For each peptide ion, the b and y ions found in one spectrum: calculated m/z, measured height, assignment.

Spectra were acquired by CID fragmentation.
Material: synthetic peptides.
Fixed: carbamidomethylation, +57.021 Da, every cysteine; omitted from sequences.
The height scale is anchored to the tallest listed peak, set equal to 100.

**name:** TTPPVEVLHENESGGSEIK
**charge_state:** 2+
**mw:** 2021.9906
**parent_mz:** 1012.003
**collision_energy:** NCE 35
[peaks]
910.955=100 = y_17++,1186.533=9 = y_11,
1299.618=6 = y_12,1398.686=5 = y_13,
920.432=4 = y_9,974.531=4 = b_9,
677.346=3 = y_7,837.472=3 = b_8,
1527.729=3 = y_14,1723.850=2 = y_16,
961.479=2 = y_18++,609.312=2 = b_11++,
938.950=2 = b_18++,1346.659=2 = b_12,
1049.475=2 = y_10,1433.691=1 = b_13,
806.389=1 = y_8,1103.573=1 = b_10,
724.388=1 = b_7,590.314=1 = y_6,
1876.892=1 = b_18,717.349=1 = b_13++,
552.290=1 = b_10++,476.271=1 = y_4,
1763.808=1 = b_17,525.241=1 = y_10++,
1490.712=1 = b_14,1217.616=1 = b_11,
1626.797=1 = y_15,533.293=1 = y_5,
1820.902=1 = y_17,389.239=1 = y_3,
774.370=1 = b_15++,496.277=1 = b_5,
397.208=1 = b_4

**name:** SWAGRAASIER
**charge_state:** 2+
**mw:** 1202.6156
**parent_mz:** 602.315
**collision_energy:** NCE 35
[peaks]
1029.511=100 = b_10,646.352=50 = y_6,
274.119=27 = b_2,900.469=26 = b_9,
558.278=25 = b_5,575.315=22 = y_5,
175.119=17 = y_1,700.353=15 = b_7,
504.278=14 = y_4,787.385=12 = b_8,
465.759=7 = y_9++,629.315=5 = b_6,
430.241=5 = y_8++,345.156=4 = b_3,
417.246=4 = y_3,304.162=3 = y_2,
402.177=2 = b_4,401.730=2 = y_7++,
859.474=2 = y_8,930.512=2 = y_9,
450.738=1 = b_9++,288.161=1 = y_5++,
315.161=1 = b_6++,394.196=1 = b_8++,
802.453=1 = y_7,350.680=1 = b_7++,
1116.591=1 = y_10

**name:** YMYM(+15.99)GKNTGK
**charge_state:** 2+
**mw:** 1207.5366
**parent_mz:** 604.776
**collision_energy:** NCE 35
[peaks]
457.724=100 = y_8++,458.174=100 = b_3,
914.440=52 = y_8,523.244=32 = y_9++,
751.377=24 = y_7,295.111=24 = b_2,
419.225=15 = y_4,305.182=7 = y_3,
1062.438=6 = b_9,547.320=6 = y_5,
1005.417=6 = b_8,790.326=4 = b_6,
531.723=4 = b_9++,204.134=4 = y_2,
376.192=3 = y_7++,904.369=3 = b_7,
662.231=2 = b_5,1045.480=2 = y_9,
503.212=1 = b_8++,395.667=1 = b_6++,
452.688=1 = b_7++,274.164=1 = y_5++,
604.341=1 = y_6,605.210=1 = b_4

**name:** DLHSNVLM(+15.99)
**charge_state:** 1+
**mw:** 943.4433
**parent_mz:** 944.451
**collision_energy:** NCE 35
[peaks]
779.405=100 = b_7,666.321=97 = b_6,
716.340=30 = y_6,829.424=16 = y_7,
567.252=15 = b_5,579.281=6 = y_5,
453.209=6 = b_4,366.177=6 = b_3,
492.249=2 = y_4,279.137=1 = y_2,
378.206=1 = y_3

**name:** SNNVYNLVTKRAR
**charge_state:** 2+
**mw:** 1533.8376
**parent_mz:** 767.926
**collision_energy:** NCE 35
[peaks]
560.833=100 = y_9++,667.389=100 = y_11++,
724.410=87 = y_12++,1360.733=81 = b_12,
415.194=73 = b_4,730.468=70 = y_6,
692.300=69 = b_6,957.595=57 = y_8,
631.400=54 = y_5,1120.659=52 = y_9,
610.367=51 = y_10++,316.125=49 = b_3,
1289.696=39 = b_11,843.552=38 = y_7,
530.352=30 = y_4,805.384=30 = b_7,
645.352=29 = b_11++,246.156=26 = y_2,
479.301=25 = y_8++,578.257=23 = b_5,
904.452=22 = b_8,680.870=18 = b_12++,
567.301=17 = b_10++,422.280=15 = y_7++,
402.257=13 = y_3,1333.770=10 = y_11,
1219.727=9 = y_10,1005.500=5 = b_9,
1133.595=4 = b_10

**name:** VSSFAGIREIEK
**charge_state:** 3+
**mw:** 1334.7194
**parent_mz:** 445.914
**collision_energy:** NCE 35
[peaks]
618.833=100 = y_11++,575.317=98 = y_10++,
187.108=13 = b_2,531.801=9 = y_9++,
458.267=6 = y_8++,422.748=4 = y_7++,
389.239=1 = y_3,518.282=1 = y_4,
147.113=1 = y_1,492.245=1 = b_5,
409.730=1 = b_8++,274.140=1 = b_3,
595.314=1 = b_11++,276.155=1 = y_2,
474.251=1 = b_9++,394.237=1 = y_6++,
844.489=1 = y_7,421.208=1 = b_4,
195.123=1 = y_3++,662.351=1 = b_7,
337.695=1 = y_5++,674.383=1 = y_5,
915.526=1 = y_8,787.467=1 = y_6,
947.495=1 = b_9,818.452=1 = b_8,
549.267=1 = b_6,1060.579=1 = b_10

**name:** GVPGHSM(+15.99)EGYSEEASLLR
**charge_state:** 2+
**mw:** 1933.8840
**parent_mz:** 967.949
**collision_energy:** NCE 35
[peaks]
889.904=100 = y_16++,880.893=9 = b_17++,
812.867=6 = y_14++,904.473=6 = y_8,
1487.668=3 = y_13,1124.558=2 = y_10,
559.356=2 = y_5,559.732=2 = b_11++,
811.340=2 = b_8,688.399=1 = y_6,
1253.601=1 = y_11,1031.425=1 = b_10,
939.439=1 = y_17++,488.319=1 = y_4,
1400.636=1 = y_12,1376.542=1 = b_13,
817.441=1 = y_7,448.230=1 = b_5,
1760.780=1 = b_17,841.378=1 = y_15++,
1067.537=1 = y_9,535.262=1 = b_6,
724.293=1 = b_14++,868.362=1 = b_9,
1247.500=1 = b_12,534.272=1 = y_9++,
682.298=1 = b_7,627.304=1 = y_11++,
1447.579=1 = b_14,1778.801=1 = y_16,
401.287=1 = y_3,1681.749=1 = y_15,
1534.611=1 = b_15,516.216=1 = b_10++,
767.809=1 = b_15++,1647.696=1 = b_16,
288.203=1 = y_2,1624.727=1 = y_14,
624.253=1 = b_12++,824.351=1 = b_16++,
311.171=1 = b_4,1118.457=1 = b_11

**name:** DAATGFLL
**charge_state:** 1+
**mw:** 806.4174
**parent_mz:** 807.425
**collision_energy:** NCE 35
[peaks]
676.330=100 = b_7,563.246=40 = b_6,
550.324=18 = y_5,621.361=8 = y_6,
692.398=3 = y_7,416.178=2 = b_5,
449.276=2 = y_4,359.156=1 = b_4,
392.254=1 = y_3,245.186=1 = y_2,
258.108=1 = b_3

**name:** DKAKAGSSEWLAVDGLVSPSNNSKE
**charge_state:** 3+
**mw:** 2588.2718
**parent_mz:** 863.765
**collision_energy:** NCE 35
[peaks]
814.918=100 = b_16++,907.968=96 = b_18++,
775.358=74 = y_7,729.865=44 = b_14++,
961.458=42 = y_9,672.351=34 = b_13++,
1173.582=25 = y_23++,1173.590=25 = b_11,
758.376=24 = b_15++,1131.564=20 = y_11,
1246.591=16 = y_12,587.299=15 = b_11++,
673.333=15 = y_13++,678.305=14 = y_6,
765.394=12 = y_15++,591.273=9 = y_5,
1060.506=8 = b_10,1244.627=8 = b_12,
1345.659=8 = y_13,658.352=8 = b_7,
1074.543=8 = y_10,1114.053=7 = b_22++,
1343.695=7 = b_13,622.817=6 = b_12++,
1057.032=6 = b_21++,1000.010=6 = b_20++,
708.852=5 = y_14++,874.427=5 = b_9,
956.494=5 = b_19++,571.320=5 = b_6,
1221.617=5 = b_24++,745.384=4 = b_8,
514.298=4 = b_5,477.230=4 = y_4,
286.164=4 = b_6++,1416.697=4 = y_14,
443.261=4 = b_4,363.187=3 = y_3,
1038.498=3 = y_20++,276.155=3 = y_2,
566.286=3 = y_11++,530.757=2 = b_10++,
1237.630=2 = y_24++,481.233=2 = y_9++,
966.471=2 = y_18++,315.166=1 = b_3,
1458.722=1 = b_14,388.183=1 = y_7++,
373.196=1 = b_8++,296.140=1 = y_5++,
1529.781=1 = y_15,244.129=1 = b_2,
1515.744=1 = b_15,1727.896=1 = b_17,
1628.828=1 = b_16,864.452=1 = b_17++,
1814.928=1 = b_18,1844.902=1 = y_17